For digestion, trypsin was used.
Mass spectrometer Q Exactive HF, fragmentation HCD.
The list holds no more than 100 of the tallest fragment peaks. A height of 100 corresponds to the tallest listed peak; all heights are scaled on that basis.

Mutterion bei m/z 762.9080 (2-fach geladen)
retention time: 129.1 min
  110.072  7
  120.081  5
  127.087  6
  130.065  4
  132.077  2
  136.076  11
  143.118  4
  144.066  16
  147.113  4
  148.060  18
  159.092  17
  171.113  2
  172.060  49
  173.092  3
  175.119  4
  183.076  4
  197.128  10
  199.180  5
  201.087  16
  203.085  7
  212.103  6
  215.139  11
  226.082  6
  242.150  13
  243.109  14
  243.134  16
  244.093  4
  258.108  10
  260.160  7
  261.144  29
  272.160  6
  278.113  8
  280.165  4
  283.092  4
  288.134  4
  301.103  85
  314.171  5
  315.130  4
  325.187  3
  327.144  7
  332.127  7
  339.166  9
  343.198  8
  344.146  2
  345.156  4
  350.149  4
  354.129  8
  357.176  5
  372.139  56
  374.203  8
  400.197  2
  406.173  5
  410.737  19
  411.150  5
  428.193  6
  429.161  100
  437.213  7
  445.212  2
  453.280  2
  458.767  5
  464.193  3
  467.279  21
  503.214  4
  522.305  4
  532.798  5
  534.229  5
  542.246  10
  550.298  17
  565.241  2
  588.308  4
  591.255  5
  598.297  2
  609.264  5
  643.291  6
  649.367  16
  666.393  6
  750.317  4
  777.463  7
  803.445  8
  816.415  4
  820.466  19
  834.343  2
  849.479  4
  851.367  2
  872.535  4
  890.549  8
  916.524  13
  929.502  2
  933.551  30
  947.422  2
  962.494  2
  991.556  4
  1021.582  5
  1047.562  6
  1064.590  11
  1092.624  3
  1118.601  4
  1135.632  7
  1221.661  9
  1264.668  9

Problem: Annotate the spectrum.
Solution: 933.55 (b8); 261.14 (y2); 467.28 (b8^2+); 820.47 (b7); 410.74 (b7^2+); 148.06 (y1); 550.30 (b5); 649.37 (b6); 243.13 (y2-H2O); 916.52 (b8-NH3); 1064.59 (b9); 1264.67 (b11); 803.45 (b7-NH3); 332.13 (MAE internal); 110.07 (imm H); 437.21 (b4); 1135.63 (b10); 1047.56 (b9-NH3); 272.16 (a3); 532.80 (b9^2+); 458.77 (b8-NH3^2+); 314.17 (AEL internal); 143.12 (a2); 1118.60 (b10-NH3); 522.31 (a5); 325.19 (b6^2+); 445.21 (LMAE internal); 171.11 (b2)

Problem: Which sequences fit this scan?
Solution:
1. AVEHLVK[Carbamyl]LMAELE [fairly confident]

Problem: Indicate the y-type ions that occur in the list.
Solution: y1 and y2.

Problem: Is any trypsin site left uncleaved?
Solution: Missed cleavages: none.